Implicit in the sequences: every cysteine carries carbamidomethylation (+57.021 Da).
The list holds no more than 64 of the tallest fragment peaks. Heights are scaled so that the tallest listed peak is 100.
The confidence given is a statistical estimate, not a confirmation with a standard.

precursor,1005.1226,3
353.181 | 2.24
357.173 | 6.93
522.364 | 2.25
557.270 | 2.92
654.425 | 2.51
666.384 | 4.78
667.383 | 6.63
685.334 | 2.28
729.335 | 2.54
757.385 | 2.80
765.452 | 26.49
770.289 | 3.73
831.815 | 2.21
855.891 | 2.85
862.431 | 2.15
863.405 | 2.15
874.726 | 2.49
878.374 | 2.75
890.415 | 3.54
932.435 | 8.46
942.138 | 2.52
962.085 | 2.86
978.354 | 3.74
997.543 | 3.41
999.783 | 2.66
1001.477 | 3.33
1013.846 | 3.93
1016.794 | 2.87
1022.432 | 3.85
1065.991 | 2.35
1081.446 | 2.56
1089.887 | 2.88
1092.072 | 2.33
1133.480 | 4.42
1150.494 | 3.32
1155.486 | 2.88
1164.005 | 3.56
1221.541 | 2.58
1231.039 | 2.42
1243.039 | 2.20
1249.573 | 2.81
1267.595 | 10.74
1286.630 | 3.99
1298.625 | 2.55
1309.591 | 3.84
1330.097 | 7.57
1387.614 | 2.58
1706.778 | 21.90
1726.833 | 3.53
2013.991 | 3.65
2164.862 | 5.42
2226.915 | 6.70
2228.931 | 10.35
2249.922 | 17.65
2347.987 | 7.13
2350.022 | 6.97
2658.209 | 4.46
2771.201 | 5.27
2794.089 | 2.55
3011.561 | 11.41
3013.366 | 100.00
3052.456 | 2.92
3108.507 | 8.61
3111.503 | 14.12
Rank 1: LQDPVLVSCDSAPCTVVQCDLQEMAR and a sodium ion in place of a proton (+21.982 Da), position not fixed by the fragments [uncertain]
Marked peaks: 1022.432 -> y(8), 1150.494 -> y(9), 1249.573 -> y(10), 1706.778 -> y(14), 1081.446 -> y(18)++, 2347.987 -> y(20), 1231.039 -> y(21)++, 357.173 -> b(3), 666.384 -> b(6), 765.452 -> b(7), 1133.480 -> y(9)-NH3, 1387.614 -> b(13)-NH3, 3013.366 -> parent, 685.334 -> internal-PCTVVQ

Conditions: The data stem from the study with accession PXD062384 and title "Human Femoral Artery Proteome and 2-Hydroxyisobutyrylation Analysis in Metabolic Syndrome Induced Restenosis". In terms of species, the sample is from Homo sapiens. Proteolytic enzyme: trypsin. Instrument of acquisition: timsTOF Pro. Where isotope peaks gave a fragment's charge, it was converted to its singly charged m/z.